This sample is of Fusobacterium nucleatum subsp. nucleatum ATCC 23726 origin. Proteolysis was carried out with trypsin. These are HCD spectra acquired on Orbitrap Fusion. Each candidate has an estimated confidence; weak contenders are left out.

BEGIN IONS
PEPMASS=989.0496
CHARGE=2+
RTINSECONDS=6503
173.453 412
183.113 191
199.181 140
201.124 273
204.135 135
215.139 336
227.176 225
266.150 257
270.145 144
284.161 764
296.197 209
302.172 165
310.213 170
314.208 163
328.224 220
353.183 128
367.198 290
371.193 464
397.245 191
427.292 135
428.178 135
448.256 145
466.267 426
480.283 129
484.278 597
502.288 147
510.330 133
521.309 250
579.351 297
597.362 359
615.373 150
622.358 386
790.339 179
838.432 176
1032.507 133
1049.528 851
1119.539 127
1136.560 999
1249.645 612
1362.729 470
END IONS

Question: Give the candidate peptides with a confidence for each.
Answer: ISTVTILISPNSETNFLK
Confidence: secure
Runners-up: none

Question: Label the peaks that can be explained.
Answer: 183.113: b2-H2O | 199.181: internal IL-CO | 201.124: b2 | 215.139: internal TI | 227.176: internal IL | 284.161: b3-H2O | 296.197: internal VTI-H2O | 302.172: b3 | 310.213: internal TIL-H2O | 314.208: internal VTI | 328.224: internal TIL | 427.292: internal VTIL | 428.178: internal PNSE | 484.278: b5-H2O | 502.288: b5 | 521.309: y4 | 597.362: b6-H2O | 615.373: b6 | 622.358: y5 | 838.432: y7 | 1032.507: y9-NH3 | 1049.528: y9 | 1119.539: y10-NH3 | 1136.560: y10 | 1249.645: y11 | 1362.729: y12

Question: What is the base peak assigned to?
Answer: Assignment for m/z 1136.560: y10, i.e. the last 10 residues (SPNSETNFLK), charge 1+.